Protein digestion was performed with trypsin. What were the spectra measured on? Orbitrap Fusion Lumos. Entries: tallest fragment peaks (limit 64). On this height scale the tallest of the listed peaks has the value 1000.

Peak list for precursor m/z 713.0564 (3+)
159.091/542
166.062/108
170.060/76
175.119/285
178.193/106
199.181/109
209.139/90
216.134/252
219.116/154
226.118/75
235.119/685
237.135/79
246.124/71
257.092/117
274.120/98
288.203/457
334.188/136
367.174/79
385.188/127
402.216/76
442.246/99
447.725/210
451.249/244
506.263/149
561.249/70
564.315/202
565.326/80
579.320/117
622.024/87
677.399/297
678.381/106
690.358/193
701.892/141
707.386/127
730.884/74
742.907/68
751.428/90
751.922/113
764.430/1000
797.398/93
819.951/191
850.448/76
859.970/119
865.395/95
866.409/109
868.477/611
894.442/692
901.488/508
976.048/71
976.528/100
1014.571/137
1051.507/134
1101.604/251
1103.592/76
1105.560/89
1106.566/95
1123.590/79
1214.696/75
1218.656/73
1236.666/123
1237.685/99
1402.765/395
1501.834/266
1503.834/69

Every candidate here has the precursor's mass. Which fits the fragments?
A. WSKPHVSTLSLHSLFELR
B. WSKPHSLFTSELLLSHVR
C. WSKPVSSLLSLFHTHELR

A. b and y ions matched: 22 for A, 8 for B and 7 for C.

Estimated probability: 99%
Interpreted peaks: 159.091 immonium W, 175.119 y1, 209.139 HV-CO internal, 216.134 SK internal, 235.119 PH internal, 237.135 HV internal, 246.124 a2, 274.120 b2, 288.203 y2, 334.188 PHV internal, 385.188 b3-NH3, 402.216 b3, 442.246 y7-H2O 2+, 451.249 y7 2+, 564.315 y4, 579.320 y15 3+, 622.024 y16 3+, 677.399 y5, 701.892 y12 2+, 707.386 parent-NH3 3+, 730.884 b13 2+, 742.907 y13-NH3 2+, 751.428 y13 2+, 764.430 y6, 819.951 y14 2+, 859.970 y15-NH3 2+, 868.477 y15 2+, 901.488 y7, 976.048 y17 2+, 1014.571 y8, 1101.604 y9, 1106.566 b10-NH3, 1123.590 b10, 1214.696 y10, 1218.656 b11-H2O, 1236.666 b11, 1402.765 y12, 1501.834 y13